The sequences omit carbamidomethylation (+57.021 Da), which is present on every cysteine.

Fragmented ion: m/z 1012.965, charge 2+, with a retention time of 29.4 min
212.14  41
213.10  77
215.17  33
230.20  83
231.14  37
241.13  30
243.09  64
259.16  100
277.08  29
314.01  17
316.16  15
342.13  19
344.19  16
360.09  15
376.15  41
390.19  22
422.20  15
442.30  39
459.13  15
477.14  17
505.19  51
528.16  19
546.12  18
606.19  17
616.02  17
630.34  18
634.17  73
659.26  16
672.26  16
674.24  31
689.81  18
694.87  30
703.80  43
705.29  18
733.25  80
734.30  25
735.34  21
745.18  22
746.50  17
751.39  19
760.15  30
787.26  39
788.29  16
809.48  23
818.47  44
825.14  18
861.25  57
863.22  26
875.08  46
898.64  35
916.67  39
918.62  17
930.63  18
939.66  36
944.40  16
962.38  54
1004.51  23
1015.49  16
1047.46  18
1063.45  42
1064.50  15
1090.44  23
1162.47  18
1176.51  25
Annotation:
277.08	y(2) +EE
390.19	y(3) +L
1063.45	y(9)
1162.47	y(10) +V
898.64	y(15)++
230.20	b(2) +KT
442.30	b(4) +PD
863.22	b(7) +YEE
962.38	b(8) +V
1090.44	b(9) +K
818.47	b(14)++
875.08	b(15)++ +L
939.66	b(16)++ +E
212.14	b(2)-H2O
213.10	b(2)-NH3
944.40	b(8)-H2O
1064.50	y(9) isotope
What it could be:
* KTPDYEEVKGEETELEE [near certain, 99%]
PTMs: none | Chemical formula: C86H133N19O37 | Monoisotopic mass: 2023.9110 Da | Protein: Uncharacterized protein YddJ (yddJ, P96647) | Residues: 110-126 | Neutral mass: 2023.915 Da

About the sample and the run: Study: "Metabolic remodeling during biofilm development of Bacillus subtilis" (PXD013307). Taxonomy: Bacillus subtilis subsp. subtilis NCIB 3610 = ATCC 6051 = DSM 10. Recorded for this sample: strain: NCIB 3610; material: pellicle biofilm cells; time: 32 h. The digesting enzyme was trypsin. Fragmentation was carried out by HCD. Fragments were measured at unit resolution, so match them within 0.5 m/z.